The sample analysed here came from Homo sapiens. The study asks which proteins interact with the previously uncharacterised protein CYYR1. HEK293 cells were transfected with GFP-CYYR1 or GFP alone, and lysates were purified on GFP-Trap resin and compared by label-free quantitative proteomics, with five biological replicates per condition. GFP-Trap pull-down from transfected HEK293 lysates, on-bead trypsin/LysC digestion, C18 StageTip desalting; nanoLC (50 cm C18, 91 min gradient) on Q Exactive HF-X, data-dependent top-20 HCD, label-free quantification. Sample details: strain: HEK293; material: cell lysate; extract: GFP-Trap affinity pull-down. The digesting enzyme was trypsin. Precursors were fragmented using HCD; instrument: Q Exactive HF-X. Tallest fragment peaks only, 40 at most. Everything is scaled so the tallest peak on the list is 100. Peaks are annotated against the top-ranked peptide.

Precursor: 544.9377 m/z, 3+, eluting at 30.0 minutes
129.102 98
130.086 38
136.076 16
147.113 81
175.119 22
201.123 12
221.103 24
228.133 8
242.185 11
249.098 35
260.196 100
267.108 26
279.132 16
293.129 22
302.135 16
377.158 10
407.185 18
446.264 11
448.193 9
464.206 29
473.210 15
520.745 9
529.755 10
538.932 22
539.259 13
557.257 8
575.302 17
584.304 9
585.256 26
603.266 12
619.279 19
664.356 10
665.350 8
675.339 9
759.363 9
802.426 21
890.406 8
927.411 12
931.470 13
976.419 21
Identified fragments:
- 129.102: y1-H2O
- 130.086: y1-NH3
- 147.113: y1
- 228.133: internal-NL
- 242.185: y2-H2O
- 249.098: b2-H2O
- 260.196: y2
- 267.108: b2
- 293.129: b5-H2O^2
- 302.135: b5^2
- 377.158: b3-H2O
- 407.185: b7-H2O^2
- 446.264: y4
- 448.193: b4-H2O
- 464.206: b8-H2O^2
- 473.210: b8^2
- 520.745: b9-H2O^2
- 529.755: b9^2
- 538.932: precursor-H2O^3
- 539.259: precursor-NH3^3
- 575.302: y5
- 584.304: y10^2
- 585.256: b5-H2O
- 603.266: b5
- 675.339: y12-NH3^2
- 802.426: y7
- 927.411: b8-H2O
- 931.470: y8
Shortlist: {"EHQAHVENLEADIK": "99%"}
PTMs: none
Chemical formula: C69H109N21O25
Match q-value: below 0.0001
Source protein: Golgin subfamily A member 4 (GOLGA4, Q13439)
Organism: Homo sapiens